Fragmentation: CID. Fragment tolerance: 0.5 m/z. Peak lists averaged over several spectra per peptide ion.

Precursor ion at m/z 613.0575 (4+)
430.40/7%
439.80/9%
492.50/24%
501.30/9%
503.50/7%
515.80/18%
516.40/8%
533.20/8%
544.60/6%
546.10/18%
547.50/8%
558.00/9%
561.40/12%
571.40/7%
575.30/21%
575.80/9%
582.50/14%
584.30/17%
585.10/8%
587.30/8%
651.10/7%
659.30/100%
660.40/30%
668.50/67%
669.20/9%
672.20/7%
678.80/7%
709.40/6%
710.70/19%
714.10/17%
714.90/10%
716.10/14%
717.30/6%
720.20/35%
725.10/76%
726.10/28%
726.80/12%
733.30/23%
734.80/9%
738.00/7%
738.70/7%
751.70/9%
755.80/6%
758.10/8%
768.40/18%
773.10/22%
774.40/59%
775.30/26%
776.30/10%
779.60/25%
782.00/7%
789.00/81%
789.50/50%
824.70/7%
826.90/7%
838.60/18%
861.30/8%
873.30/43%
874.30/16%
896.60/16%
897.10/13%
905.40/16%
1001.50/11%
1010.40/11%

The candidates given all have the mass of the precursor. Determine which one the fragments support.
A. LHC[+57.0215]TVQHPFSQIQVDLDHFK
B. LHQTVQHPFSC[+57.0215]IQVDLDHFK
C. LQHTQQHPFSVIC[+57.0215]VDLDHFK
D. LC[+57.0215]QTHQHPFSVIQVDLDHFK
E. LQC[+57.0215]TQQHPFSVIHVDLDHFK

LC[+57.0215]QTHQHPFSVIQVDLDHFK, listed as D. In terms of matched b and y ions, the counts are 18 for A, 17 for B, 9 for C, 22 for D and 12 for E.

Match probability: 99%
Identified fragments: 515.80 (y13^3+) | 546.10 (y4) | 558.00 (y9^2+) | 575.30 (b9^2+) | 651.10 (y11^2+) | 659.30 (y5) | 660.40 (y5 13C) | 668.50 (b11^2+) | 725.10 (b12^2+) | 768.40 (b6) | 773.10 (y13^2+) | 774.40 (y6) | 775.30 (y6 13C) | 789.00 (b13^2+) | 838.60 (b14^2+) | 873.30 (y7) | 874.30 (y7 13C) | 905.40 (b7 or y15^2+) | 1001.50 (y8)